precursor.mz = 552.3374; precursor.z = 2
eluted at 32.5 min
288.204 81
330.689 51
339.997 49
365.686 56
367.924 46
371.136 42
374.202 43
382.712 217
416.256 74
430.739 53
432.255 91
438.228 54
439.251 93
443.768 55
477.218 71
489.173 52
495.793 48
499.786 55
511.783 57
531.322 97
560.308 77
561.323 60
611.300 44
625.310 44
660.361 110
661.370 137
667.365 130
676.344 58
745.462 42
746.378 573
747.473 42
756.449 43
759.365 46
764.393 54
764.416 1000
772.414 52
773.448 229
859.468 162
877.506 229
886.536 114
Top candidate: ILLPNHQIR (very high)
Modifications: none
Molecular formula: C50H86N16O12
Calculated mass: 1102.6611 Da
Matched intensity: 44%
Bonds covered: 6 of 8
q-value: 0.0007
Protein: histidine kinase (Fjoh_2316, A5FHH5)
Residues: 306-314
Protein's organism: Flavobacterium johnsoniae
Neutral mass: 1102.660 Da
Order not shown by the fragments: N5-H6, I8-R9
Peak identities:
288.204 81 [y2]
330.689 51 [?]
339.997 49 [?]
365.686 56 [?]
367.924 46 [?]
371.136 42 [?]
374.202 43 [y6-17(2+)]
382.712 217 [y6(2+)]
416.256 74 [y3]
430.739 53 [y7-17(2+)]
432.255 91 [?]
438.228 54 [?]
439.251 93 [y7(2+)]
443.768 55 [?]
477.218 71 [PNHQ internal]
489.173 52 [?]
495.793 48 [y8(2+)]
499.786 55 [?]
511.783 57 [?]
531.322 97 [?]
560.308 77 [?]
561.323 60 [?]
611.300 44 [?]
625.310 44 [?]
660.361 110 [?]
661.370 137 [?]
667.365 130 [y5]
676.344 58 [?]
745.462 42 [?]
746.378 573 [?]
747.473 42 [?]
756.449 43 [?]
759.365 46 [?]
764.393 54 [?]
764.416 1000 [y6]
772.414 52 [?]
773.448 229 [?]
859.468 162 [?]
877.506 229 [y7]
886.536 114 [?]

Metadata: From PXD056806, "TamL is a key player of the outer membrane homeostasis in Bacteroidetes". The material is from Flavobacterium johnsoniae. Sample conditions: medium: CYE medium. Digestion was done with trypsin. The experiment used timsTOF Pro as its mass spectrometer.